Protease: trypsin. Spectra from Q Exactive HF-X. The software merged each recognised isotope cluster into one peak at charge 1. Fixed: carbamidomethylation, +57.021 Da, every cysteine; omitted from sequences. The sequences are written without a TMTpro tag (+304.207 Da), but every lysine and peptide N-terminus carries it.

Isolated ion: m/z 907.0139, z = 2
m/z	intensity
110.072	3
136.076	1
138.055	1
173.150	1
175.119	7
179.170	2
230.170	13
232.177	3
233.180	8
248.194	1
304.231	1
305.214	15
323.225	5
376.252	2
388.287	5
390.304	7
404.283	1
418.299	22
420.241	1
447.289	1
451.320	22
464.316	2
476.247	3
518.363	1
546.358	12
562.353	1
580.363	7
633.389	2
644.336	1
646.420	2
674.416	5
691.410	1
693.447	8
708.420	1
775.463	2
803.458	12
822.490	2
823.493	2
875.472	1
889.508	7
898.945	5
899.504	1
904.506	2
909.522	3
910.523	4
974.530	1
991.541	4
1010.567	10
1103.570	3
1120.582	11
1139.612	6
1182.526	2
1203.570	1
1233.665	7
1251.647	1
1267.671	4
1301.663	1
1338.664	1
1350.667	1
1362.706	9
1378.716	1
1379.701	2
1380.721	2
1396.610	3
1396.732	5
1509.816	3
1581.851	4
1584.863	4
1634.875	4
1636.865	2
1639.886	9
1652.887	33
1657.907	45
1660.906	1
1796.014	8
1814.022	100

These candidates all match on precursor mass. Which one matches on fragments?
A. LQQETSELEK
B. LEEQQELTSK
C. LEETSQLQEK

Option A: LQQETSELEK.

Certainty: 99%
Interpreted peaks: whole tag (305.214), a1 (390.304), b1 (418.299), y1 (451.320), a2 (518.363), b2 (546.358), y2-H2O (562.353), y2 (580.363), a3 (646.420), b3 (674.416), y3 (693.447), a4 (775.463), b4 (803.458), y4 (822.490), b5 (904.506), y5 (909.522), b6 (991.541), y6 (1010.567), b7 (1120.582), y7 (1139.612), b8 (1233.665), y8 (1267.671), b9 (1362.706)